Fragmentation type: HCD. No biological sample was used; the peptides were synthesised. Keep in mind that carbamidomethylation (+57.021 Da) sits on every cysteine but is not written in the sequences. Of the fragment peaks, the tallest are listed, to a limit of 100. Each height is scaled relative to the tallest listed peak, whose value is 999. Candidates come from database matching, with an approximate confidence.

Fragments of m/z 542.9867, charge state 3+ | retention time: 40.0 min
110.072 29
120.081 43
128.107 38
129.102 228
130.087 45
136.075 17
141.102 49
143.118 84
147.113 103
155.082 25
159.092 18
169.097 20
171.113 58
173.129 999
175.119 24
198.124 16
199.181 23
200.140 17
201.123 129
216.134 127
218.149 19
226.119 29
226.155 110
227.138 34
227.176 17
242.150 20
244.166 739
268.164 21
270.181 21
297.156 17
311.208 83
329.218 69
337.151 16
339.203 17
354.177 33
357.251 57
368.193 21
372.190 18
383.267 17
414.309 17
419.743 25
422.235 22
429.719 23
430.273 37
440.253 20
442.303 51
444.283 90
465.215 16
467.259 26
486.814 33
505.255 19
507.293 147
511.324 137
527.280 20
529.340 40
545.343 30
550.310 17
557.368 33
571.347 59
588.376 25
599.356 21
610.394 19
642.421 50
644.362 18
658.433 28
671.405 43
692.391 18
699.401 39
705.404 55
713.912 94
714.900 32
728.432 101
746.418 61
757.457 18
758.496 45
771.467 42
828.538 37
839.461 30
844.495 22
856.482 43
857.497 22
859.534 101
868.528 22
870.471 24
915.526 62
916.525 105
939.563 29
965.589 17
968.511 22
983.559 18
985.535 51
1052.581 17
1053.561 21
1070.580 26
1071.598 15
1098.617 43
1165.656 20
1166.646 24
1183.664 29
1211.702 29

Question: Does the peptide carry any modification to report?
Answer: None to report.

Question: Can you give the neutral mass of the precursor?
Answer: Taking the proton mass 1.00728 off the m/z and then multiplying by 3 gives 1625.938 Da.

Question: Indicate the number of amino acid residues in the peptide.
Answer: 15 residues in total.

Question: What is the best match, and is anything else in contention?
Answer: SISKLLEQGNISIPK, secure

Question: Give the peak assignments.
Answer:
ion	m/z
y1 +K	147.113
y2 +P	244.166
y3 +I	357.251
y4 +S	444.283
y5 +I	557.368
y6 +N	671.405
y7 +G	728.432
y8 +Q	856.482
y9 +E	985.535
y10 +L	1098.617
y11 +L	1211.702
y13++ +SK	713.912
b2 +SI	201.123
b5 +SKL	529.340
b6 +L	642.421
b7 +E	771.467
b10 +QGN	1070.580
b11 +I	1183.664
b13++ +SI	692.391
y1-H2O	129.102
y1-NH3	130.087
y2-H2O	226.155
y2-NH3	227.138
y5-H2O++	270.181
y8-NH3	839.461
y8-H2O++	419.743
y9-NH3	968.511
y13-NH3++	705.404
b5-H2O	511.324
b10-H2O	1052.581
b10-NH3	1053.561
b10-NH3++	527.280
b11-H2O	1165.656
b11-NH3	1166.646
a2	173.129
SK-H2O internal	198.124
LL-CO internal	199.181
SK internal	216.134
LL internal	227.176
ISK-H2O internal	311.208
ISK internal	329.218
GNIS internal	372.190
ISKL internal	442.303

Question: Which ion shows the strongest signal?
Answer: That's a2 at m/z 173.129, in other words the first 2 residues (SI), charge 1+, minus CO.

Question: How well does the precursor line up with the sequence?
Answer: Compared with the calculated m/z (542.9857), the error amounts to +1.9 ppm.